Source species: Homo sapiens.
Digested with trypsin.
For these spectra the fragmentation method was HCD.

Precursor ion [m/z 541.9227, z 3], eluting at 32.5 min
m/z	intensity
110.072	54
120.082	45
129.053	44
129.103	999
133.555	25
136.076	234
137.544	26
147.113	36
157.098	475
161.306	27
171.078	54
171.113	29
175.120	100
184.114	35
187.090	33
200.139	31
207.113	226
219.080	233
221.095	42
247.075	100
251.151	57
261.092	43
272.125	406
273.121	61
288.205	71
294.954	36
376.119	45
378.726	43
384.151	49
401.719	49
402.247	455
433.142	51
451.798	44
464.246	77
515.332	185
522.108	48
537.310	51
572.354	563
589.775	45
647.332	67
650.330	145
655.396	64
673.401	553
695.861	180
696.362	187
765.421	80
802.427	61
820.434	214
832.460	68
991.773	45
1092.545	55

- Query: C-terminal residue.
  Arginine, written R.

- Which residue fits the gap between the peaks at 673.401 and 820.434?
  Delta = 147.033; match: methionine (M) with oxidation (residue mass 147.035).

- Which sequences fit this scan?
  GVDMEGSQM[Oxidation]TGINLR
Chance of being right: 0.99

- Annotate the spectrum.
    129.103 a2
  157.098 b2
  171.113 internal-GI
  175.120 y1
  219.080 internal-DM-CO
  247.075 internal-DM
  261.092 internal-ME
  272.125 b3
  273.121 internal-GSQ
  288.205 y2
  376.119 internal-DME
  401.719 y7-H2O(2+)
  402.247 y3
  433.142 internal-DMEG
  515.332 y4
  572.354 y5
  655.396 y6-H2O
  673.401 y6
  802.427 y7-H2O
  820.434 y7
  1092.545 y10